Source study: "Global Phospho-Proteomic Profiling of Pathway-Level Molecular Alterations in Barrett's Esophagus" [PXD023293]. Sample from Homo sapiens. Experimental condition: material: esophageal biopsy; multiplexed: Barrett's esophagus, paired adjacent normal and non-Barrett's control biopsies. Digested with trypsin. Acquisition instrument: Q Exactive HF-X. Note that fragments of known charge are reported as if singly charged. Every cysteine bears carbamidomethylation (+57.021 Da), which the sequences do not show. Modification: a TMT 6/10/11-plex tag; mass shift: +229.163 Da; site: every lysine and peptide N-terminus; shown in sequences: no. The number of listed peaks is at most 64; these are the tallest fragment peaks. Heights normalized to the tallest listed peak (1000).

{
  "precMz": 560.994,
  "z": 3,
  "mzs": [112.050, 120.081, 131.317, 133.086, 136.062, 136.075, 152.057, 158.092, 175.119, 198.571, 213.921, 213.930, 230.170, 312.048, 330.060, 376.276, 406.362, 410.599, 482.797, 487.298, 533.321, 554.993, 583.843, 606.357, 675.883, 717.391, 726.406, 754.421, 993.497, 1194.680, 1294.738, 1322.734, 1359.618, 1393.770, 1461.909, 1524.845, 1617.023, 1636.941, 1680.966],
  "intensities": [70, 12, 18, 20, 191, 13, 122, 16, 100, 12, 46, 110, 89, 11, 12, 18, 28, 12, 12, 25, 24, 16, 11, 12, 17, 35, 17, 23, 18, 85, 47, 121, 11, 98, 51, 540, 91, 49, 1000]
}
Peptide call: TKFETEQALR, probability 99%
Modified residues: only the fixed ones
Chemical formula: C69[13C]8H127N17[15N]2O22
Monoisotopic mass: 1679.9612 Da
Intensity explained: 54%
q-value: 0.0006
Residues the ladder does not order: F3-E4
Assignments: 1680.97 prec, 1322.73 b(7), 175.12 y(1), 1393.77 b(8), 230.17 whole tag, 1194.68 b(6), 1294.74 a(7), 717.39 y(6), 487.30 y(4), 533.32 b(5)++, 993.50 y(8), 675.88 y(9)++, 158.09 y(1)-NH3, 554.99 prec-H2O+++, 120.08 imm F, 482.80 b(4)++